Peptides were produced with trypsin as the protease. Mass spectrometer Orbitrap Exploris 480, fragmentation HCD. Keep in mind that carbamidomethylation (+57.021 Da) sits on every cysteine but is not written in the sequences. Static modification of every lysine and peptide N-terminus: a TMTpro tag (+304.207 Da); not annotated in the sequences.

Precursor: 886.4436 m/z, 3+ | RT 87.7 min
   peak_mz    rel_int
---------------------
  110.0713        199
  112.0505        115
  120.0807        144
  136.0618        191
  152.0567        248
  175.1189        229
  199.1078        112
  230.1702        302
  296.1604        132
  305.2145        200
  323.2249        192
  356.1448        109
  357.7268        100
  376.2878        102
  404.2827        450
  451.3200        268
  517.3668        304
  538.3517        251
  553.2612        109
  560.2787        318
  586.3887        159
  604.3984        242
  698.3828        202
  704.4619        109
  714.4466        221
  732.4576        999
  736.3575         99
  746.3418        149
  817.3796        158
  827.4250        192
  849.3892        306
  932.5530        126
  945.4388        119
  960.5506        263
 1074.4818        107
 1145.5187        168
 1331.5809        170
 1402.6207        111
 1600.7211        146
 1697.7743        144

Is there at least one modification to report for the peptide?
Negative.

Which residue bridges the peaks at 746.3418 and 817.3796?
Between the peaks lies a gap of 71.0378, matching alanine (A), for which the residue mass is 71.0371.

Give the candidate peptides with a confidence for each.
VLSQPMPPTAGEAEQAADQQER
Match probability: 99%

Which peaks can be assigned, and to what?
y1 (175.12), int(PT) (199.11), int(PPT) (296.16), tag ion (305.21), a1 (376.29), b1 (404.28), b2 (517.37), int(PPTAGE) (553.26), y4 (560.28), b3-H2O (586.39), b3 (604.40), a4 (704.46), b4-H2O (714.45), b4 (732.46), y6 (746.34), y7 (817.38), y16++ (849.39), a6 (932.55), y8 (945.44), b6 (960.55), y9 (1074.48), y10 (1145.52), y12 (1331.58), y13 (1402.62), y15 (1600.72), y16 (1697.77)

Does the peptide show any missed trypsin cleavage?
None were missed.

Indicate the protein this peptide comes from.
Hsp70-binding protein 1 (HSPBP1, Q9NZL4), residues 99 to 120.